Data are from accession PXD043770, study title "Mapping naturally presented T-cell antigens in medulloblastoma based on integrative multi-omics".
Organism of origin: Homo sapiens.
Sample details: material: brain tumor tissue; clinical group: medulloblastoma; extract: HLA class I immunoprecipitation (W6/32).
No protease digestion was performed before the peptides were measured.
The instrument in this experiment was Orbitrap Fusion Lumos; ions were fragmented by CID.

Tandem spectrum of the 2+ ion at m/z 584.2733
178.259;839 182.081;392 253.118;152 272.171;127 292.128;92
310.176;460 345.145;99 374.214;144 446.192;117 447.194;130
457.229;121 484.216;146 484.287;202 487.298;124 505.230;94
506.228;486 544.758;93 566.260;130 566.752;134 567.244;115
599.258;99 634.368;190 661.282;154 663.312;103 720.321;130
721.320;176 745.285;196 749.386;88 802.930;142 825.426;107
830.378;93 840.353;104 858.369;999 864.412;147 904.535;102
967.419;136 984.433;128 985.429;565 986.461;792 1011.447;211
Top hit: GVM(ox)DYYLKY (0.99)
PTMs: oxidation on M3 | Elemental formula: C55H78N10O16S | Monoisotopic mass: 1166.5318 Da | Backbone bonds with an ion: 6 of 8 | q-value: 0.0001 | Species: Homo sapiens
Identified fragments:
  182.081 y1
  310.176 y2
  506.228 y7++
  745.285 b6
  749.386 y5
  830.378 a7
  840.353 b7-H2O
  858.369 b7
  864.412 y6
  986.461 b8
  1011.447 y7